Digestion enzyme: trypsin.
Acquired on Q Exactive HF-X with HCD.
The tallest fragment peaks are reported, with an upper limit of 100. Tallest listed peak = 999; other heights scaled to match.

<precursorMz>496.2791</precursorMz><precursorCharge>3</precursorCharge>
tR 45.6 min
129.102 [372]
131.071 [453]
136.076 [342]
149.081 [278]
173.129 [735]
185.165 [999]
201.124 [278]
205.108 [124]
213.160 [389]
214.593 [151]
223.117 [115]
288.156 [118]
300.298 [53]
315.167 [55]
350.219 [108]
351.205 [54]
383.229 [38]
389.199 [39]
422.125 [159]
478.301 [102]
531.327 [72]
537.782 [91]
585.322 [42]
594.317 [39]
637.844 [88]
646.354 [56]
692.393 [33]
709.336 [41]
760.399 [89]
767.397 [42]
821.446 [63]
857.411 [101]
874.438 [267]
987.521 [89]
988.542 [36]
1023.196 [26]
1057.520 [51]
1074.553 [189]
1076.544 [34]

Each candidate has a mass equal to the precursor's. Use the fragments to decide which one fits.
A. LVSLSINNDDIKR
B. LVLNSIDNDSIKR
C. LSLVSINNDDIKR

Pick A, LVSLSINNDDIKR.

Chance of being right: 99%
Peak annotations:
531.327	y4
646.354	y5
760.399	y6
874.438	y7
987.521	y8
1074.553	y9
537.782	y9 2+
594.317	y10 2+
637.844	y11 2+
213.160	b2
315.167	y5-NH3 2+
857.411	y7-NH3
1057.520	y9-NH3
585.322	y10-H2O 2+
185.165	a2
173.129	internal-SL-CO
201.124	internal-SL
288.156	internal-SLS